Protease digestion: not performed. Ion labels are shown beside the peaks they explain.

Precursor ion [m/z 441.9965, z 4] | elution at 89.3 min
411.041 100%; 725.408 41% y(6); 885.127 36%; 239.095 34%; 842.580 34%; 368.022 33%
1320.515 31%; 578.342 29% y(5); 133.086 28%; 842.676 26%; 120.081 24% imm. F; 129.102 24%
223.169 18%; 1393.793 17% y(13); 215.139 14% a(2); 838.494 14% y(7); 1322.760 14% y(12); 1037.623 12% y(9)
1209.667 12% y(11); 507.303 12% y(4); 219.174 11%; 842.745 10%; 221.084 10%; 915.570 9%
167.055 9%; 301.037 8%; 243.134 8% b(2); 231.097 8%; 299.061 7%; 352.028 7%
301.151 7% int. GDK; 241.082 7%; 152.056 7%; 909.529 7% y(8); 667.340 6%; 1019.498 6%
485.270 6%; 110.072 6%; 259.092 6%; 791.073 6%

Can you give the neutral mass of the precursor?
The expression (m/z − 1.00728) × 4 evaluates to 1763.957 Da.

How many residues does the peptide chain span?
16 residues in total.

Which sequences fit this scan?
IEEALGDKAIFAGRKF (very high)

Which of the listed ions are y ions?
y4, y5, y6, y7, y8, y9, y11, y12 and y13.